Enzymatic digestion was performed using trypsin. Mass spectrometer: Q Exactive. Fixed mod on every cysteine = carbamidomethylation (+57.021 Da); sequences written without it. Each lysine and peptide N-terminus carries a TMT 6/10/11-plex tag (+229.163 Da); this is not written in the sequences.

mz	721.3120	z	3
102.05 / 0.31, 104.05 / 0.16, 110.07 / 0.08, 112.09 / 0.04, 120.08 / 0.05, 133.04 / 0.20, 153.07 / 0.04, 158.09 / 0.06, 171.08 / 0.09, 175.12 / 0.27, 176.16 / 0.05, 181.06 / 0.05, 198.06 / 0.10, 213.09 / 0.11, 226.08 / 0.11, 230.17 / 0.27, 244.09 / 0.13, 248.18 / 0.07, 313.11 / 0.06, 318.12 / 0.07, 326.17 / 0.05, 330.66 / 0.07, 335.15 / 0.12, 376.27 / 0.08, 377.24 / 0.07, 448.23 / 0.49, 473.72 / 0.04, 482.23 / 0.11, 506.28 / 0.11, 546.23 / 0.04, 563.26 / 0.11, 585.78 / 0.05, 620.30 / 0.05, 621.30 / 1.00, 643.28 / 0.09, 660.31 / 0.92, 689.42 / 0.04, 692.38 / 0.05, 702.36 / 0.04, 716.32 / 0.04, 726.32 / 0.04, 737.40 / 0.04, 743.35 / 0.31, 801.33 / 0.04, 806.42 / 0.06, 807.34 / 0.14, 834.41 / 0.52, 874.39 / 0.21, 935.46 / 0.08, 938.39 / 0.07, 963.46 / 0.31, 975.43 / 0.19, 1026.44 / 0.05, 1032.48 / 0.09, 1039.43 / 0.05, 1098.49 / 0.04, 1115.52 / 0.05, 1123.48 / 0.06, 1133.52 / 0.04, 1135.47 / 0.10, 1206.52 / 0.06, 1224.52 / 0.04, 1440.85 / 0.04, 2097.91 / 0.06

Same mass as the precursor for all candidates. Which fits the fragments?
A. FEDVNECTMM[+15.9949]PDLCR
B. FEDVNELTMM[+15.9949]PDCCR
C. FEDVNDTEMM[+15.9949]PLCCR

FEDVNECTMM[+15.9949]PDLCR, candidate A.

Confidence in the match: firm
Fragment assignments: {"b3": 621.30, "y5": 660.31, "b5": 834.41, "y3": 448.23, "b6": 963.46, "E immonium": 102.05, "y6-CH4SO": 743.35, "y1": 175.12, "cleaved tag": 230.17, "y7-CH4SO": 874.39, "C(cam) immonium": 133.04, "y8-CH4SO": 975.43, "M immonium": 104.05, "y6": 807.34, "internal NE": 244.09, "y2": 335.15, "y4": 563.26, "internal PD": 213.09, "internal NE-H2O": 226.08, "b2": 506.28, "y9-CH4SO": 1135.47, "y5-NH3": 643.28, "a6": 935.46, "y7": 938.39, "y2-NH3": 318.12, "y5++": 330.66, "b1": 377.24, "b7": 1123.48, "b8-H2O": 1206.52, "a5": 806.42, "y1-NH3": 158.09, "F immonium": 120.08, "y8": 1039.43, "internal PDL": 326.17, "b8": 1224.52, "R-NH3 immonium": 112.09, "y4-NH3": 546.23, "b4-H2O": 702.36}